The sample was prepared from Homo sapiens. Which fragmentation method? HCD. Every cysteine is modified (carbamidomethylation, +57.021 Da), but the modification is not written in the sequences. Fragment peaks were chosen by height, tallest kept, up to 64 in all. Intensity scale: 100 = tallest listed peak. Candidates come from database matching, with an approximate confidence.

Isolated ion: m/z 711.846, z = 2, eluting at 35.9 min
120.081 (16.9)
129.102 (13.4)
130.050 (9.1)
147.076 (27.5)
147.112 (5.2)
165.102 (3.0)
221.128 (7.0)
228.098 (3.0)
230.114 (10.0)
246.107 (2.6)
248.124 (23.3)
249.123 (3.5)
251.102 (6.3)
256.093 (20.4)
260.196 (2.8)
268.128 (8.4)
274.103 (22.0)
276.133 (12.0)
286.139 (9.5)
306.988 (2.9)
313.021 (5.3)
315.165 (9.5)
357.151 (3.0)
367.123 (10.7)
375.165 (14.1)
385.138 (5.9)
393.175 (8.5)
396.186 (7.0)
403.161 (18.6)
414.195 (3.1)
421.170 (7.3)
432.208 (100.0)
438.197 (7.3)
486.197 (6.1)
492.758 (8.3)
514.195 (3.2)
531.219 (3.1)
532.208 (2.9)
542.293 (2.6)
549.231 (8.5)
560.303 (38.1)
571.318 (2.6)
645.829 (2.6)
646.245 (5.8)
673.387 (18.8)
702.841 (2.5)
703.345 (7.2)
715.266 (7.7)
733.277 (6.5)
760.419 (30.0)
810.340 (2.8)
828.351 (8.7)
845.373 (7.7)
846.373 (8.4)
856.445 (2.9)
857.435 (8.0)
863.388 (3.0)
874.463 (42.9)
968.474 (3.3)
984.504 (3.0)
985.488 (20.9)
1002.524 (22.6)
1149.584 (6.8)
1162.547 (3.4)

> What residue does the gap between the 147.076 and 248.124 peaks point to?
Spacing 101.048 -> threonine (T), residue mass 101.048.

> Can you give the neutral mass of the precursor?
It is 1421.677 Da, since (m/z − 1.00728) × 2 gives that value.

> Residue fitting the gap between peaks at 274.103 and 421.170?
The gap equals 147.067 and corresponds to phenylalanine (F), which has a residue mass of 147.068.

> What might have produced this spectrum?
* N(deam)GTFQNSLKPSTQ (0.99)

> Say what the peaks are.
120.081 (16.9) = immonium F
129.102 (13.4) = unknown
130.050 (9.1) = y(1)-NH3+
147.076 (27.5) = y(1)+
147.112 (5.2) = unknown
165.102 (3.0) = unknown
221.128 (7.0) = int(TF-CO)
228.098 (3.0) = unknown
230.114 (10.0) = y(2)-H2O+
246.107 (2.6) = a(3)+
248.124 (23.3) = y(2)+
249.123 (3.5) = int(TF)
251.102 (6.3) = unknown
256.093 (20.4) = b(3)-H2O+
260.196 (2.8) = unknown
268.128 (8.4) = int(PST-H2O)
274.103 (22.0) = b(3)+
276.133 (12.0) = int(FQ)
286.139 (9.5) = int(PST)
306.988 (2.9) = unknown
313.021 (5.3) = unknown
315.165 (9.5) = int(NSL)
357.151 (3.0) = unknown
367.123 (10.7) = unknown
375.165 (14.1) = unknown
385.138 (5.9) = unknown
393.175 (8.5) = a(4)+
396.186 (7.0) = unknown
403.161 (18.6) = b(4)-H2O+
414.195 (3.1) = y(4)-H2O+
421.170 (7.3) = b(4)+
432.208 (100.0) = y(4)+
438.197 (7.3) = unknown
486.197 (6.1) = unknown
492.758 (8.3) = y(9)-H2O++
514.195 (3.2) = unknown
531.219 (3.1) = b(5)-H2O+
532.208 (2.9) = b(5)-NH3+
542.293 (2.6) = y(5)-H2O+
549.231 (8.5) = b(5)+
560.303 (38.1) = y(5)+
571.318 (2.6) = unknown
645.829 (2.6) = unknown
646.245 (5.8) = b(6)-NH3+
673.387 (18.8) = y(6)+
702.841 (2.5) = p-H2O++
703.345 (7.2) = unknown
715.266 (7.7) = unknown
733.277 (6.5) = b(7)-NH3+
760.419 (30.0) = y(7)+
810.340 (2.8) = unknown
828.351 (8.7) = unknown
845.373 (7.7) = b(8)-H2O+
846.373 (8.4) = unknown
856.445 (2.9) = y(8)-H2O+
857.435 (8.0) = y(8)-NH3+
863.388 (3.0) = b(8)+
874.463 (42.9) = y(8)+
968.474 (3.3) = unknown
984.504 (3.0) = y(9)-H2O+
985.488 (20.9) = y(9)-NH3+
1002.524 (22.6) = y(9)+
1149.584 (6.8) = y(10)+
1162.547 (3.4) = unknown

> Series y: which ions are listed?
y1, y2, y4, y5, y6, y7, y8, y9 and y10.